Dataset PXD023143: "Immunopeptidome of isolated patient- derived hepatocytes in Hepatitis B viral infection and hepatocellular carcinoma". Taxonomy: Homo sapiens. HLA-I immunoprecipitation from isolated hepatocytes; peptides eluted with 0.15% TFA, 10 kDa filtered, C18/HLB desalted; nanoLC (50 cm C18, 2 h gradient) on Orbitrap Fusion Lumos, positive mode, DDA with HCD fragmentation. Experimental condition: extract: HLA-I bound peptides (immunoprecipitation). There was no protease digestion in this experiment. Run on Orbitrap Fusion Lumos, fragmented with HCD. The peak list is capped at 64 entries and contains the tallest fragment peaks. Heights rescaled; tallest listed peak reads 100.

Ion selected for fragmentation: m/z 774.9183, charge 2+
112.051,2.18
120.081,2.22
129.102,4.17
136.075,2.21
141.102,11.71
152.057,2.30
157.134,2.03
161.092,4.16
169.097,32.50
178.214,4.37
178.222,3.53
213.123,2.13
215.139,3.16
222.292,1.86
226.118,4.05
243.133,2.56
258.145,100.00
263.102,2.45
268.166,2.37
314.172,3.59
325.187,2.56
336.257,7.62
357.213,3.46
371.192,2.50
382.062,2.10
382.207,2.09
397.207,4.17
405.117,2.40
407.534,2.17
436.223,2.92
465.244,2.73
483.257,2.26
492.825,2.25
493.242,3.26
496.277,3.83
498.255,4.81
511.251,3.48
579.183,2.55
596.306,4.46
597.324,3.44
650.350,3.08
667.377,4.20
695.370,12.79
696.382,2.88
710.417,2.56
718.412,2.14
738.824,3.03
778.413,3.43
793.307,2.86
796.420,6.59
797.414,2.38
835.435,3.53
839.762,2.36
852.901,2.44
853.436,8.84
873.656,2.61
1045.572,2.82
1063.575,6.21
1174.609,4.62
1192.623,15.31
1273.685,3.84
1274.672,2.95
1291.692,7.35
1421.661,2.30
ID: LAEGPQVTGPIEVPAA, secure
Modifications: none
Elemental formula: C69H113N17O23
Calculated monoisotopic mass: 1547.8195 Da
Mass error: +1.6 ppm
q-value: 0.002
Protein match: Cysteine-rich protein 2 (CRIP2, P52943)
Taxon: Homo sapiens
Fragment matches:
mz,ion
141.10,int(PA-CO)
157.13,a2+
161.09,y2+
169.10,int(PA)
215.14,int(IE-CO)
226.12,int(PQ)
243.13,int(IE)
258.15,y3+
268.17,int(GPI)
314.17,b3+
325.19,int(PQV)
357.21,y4+
371.19,b4+
382.21,int(GPQV)
397.21,int(GPIE)
483.26,int(PQVTG)
596.31,b6+
667.38,a7+
695.37,b7+
696.38,y7+
778.41,b8-H2O+
796.42,b8+
835.44,b9-H2O+
853.44,b9+
1045.57,b11-H2O+
1063.58,b11+
1174.61,b12-H2O+
1192.62,b12+
1273.69,b13-H2O+
1274.67,b13-NH3+
1291.69,b13+